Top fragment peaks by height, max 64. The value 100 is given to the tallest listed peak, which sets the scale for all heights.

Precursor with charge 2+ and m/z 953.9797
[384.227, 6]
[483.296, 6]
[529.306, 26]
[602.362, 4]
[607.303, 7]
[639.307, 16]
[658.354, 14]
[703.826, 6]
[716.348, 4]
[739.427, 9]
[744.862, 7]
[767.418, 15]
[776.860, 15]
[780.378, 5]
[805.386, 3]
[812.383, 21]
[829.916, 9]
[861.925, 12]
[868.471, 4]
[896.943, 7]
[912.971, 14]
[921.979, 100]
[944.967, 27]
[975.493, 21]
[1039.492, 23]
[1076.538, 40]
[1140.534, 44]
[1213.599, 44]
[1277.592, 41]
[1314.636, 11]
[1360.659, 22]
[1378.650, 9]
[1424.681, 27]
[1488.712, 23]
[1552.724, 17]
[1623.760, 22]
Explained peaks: 529.306: y5 | 658.354: y6 | 805.386: y7 | 1039.492: y9 | 1140.534: y10 | 1277.592: y11 | 639.307: y11²⁺ | 1424.681: y12 | 1552.724: y14 | 776.860: y14²⁺ | 1623.760: y15 | 812.383: y15²⁺ | 861.925: y16²⁺ | 483.296: b6 | 767.418: b8 | 868.471: b9 | 1378.650: b13 | 975.493: y9-CH4SO | 1076.538: y10-CH4SO | 1213.599: y11-CH4SO | 607.303: y11-CH4SO²⁺ | 703.826: y12-H2O²⁺ | 744.862: y14-CH4SO²⁺ | 829.916: y16-CH4SO²⁺ | 1360.659: b13-H2O | 739.427: a8 | 921.979: prec-CH4SO²⁺ | 944.967: prec-H2O²⁺
Match: LAVAGAFHTSFM(+15.99)EPAVSR, 0.99
Calculated monoisotopic mass: 1905.9407 Da
Mass error: +2.2 ppm
Explained intensity: 89%
Backbone bonds with an ion: 10 of 17
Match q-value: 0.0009
Precursor neutral mass: 1905.945 Da
Stretches of unproven order: L1-A2, G5-A6, S10-F11, P14-R18

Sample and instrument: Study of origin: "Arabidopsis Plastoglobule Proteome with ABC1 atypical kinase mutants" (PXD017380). Source organism: Arabidopsis thaliana. Recorded for this sample: strain: Col-0; time: 2.5 weeks growth; medium: soil, 16 hour photoperiod. Proteolytic enzyme: trypsin. Spectrometer: Q Exactive.